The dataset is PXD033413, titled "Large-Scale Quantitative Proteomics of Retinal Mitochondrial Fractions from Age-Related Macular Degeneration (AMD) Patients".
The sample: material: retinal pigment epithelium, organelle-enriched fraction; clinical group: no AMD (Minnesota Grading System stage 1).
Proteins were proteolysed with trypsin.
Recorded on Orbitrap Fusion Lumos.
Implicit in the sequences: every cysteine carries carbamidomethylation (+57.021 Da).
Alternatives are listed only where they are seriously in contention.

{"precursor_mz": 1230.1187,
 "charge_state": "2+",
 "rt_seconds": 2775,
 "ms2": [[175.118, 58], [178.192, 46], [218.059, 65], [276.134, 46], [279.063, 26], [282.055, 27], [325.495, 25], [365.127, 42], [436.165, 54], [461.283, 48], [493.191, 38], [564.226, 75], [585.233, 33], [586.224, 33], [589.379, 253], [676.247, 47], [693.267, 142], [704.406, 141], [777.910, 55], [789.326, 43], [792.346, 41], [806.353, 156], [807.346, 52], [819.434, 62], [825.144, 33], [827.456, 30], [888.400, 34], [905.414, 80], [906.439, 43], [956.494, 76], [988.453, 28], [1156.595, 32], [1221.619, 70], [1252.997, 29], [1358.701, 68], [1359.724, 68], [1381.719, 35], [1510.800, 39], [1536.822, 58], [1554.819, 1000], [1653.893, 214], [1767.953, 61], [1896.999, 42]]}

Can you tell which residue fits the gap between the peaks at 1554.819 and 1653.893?
It works out to 99.074, which fits valine (V) (residue mass 99.068).

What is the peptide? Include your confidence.
GCFQAEIVPVTTTVHDDKGTKR
Estimated probability: 0.99

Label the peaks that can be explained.
* 175.118 = y_1
* 218.059 = b_2
* 276.134 = int. FQ
* 365.127 = b_3
* 436.165 = int. CFQ
* 461.283 = y_4
* 493.191 = b_4
* 564.226 = b_5
* 589.379 = y_5
* 676.247 = b_6-NH3
* 693.267 = b_6
* 704.406 = y_6
* 777.910 = y_14^2+
* 789.326 = b_7-NH3
* 806.353 = b_7
* 819.434 = y_7
* 827.456 = y_15^2+
* 888.400 = b_8-NH3
* 905.414 = b_8
* 956.494 = y_8
* 1156.595 = y_10
* 1221.619 = parent-NH3^2+
* 1358.701 = y_12
* 1536.822 = y_14-H2O
* 1554.819 = y_14
* 1653.893 = y_15